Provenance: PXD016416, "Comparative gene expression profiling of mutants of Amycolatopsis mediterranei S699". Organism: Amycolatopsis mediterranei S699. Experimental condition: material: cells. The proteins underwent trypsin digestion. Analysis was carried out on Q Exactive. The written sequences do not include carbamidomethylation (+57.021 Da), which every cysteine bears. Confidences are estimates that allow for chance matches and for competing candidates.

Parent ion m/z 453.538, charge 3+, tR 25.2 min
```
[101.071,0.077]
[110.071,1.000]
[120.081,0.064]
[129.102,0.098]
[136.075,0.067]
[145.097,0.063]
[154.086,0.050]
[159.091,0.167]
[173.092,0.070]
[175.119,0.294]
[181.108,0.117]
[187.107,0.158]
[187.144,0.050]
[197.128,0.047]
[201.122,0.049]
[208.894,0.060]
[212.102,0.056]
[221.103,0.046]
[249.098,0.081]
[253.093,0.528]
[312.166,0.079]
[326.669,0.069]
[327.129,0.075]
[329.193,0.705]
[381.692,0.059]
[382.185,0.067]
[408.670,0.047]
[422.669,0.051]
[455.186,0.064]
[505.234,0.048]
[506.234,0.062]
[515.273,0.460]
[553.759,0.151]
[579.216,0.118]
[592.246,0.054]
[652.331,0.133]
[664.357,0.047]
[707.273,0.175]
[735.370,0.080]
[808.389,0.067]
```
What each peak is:
immonium Q: 101.07
immonium H: 110.07
immonium W: 159.09
y1: 175.12
int(PN): 212.10
b2: 253.09
y3-NH3: 312.17
y5++: 326.67
int(DPN): 327.13
y3: 329.19
y6-NH3++: 382.19
b7++: 422.67
int(PNDQ): 455.19
y8++: 505.23
y4: 515.27
y9++: 553.76
b5: 579.22
int(PNDQH): 592.25
y5: 652.33
b6: 707.27
Possible identities:
1) HDPNDQHWPGR 99%
Mods: none
Elemental formula: C58H79N21O18
Theoretical neutral mass: 1357.5912 Da
Matched intensity: 76%
Bond coverage: 7 of 10
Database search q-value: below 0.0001
Protein match: Transketolase (RAM_14275, A0A9R0NVE1)
Protein positions: 69-79
Protein's organism: Amycolatopsis mediterranei
Observed mass: 1357.592 Da
Order not fixed by the main ion series: H1-D2, N4-D5, P9-G10